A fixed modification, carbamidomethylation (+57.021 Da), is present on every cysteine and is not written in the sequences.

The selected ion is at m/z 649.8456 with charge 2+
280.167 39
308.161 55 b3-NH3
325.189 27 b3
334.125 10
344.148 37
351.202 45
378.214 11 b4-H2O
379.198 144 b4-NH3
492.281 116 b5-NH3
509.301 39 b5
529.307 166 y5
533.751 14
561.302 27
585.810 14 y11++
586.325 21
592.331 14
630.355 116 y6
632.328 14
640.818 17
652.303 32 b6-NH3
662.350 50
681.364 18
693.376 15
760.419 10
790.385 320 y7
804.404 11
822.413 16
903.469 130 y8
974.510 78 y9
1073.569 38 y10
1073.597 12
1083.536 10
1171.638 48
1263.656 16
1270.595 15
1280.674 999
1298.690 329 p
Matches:
  QPVALCTPGVTR (prob. 99%)
Modifications: only the fixed ones | Theoretical neutral mass: 1297.6813 Da | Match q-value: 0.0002 | From protein: Outer membrane protein (CCNA_03609, A0A0H3CCM9) | Protein positions: 103-114 | Taxon: Caulobacter vibrioides | Measured neutral mass: 1297.677 Da | Order not fixed by the main ion series: P8-R12

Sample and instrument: The origin of the sample is Caulobacter vibrioides NA1000. Experimental condition: strain: NA1000; medium: PYE. The digest was prepared with trypsin. Which instrument? timsTOF Pro.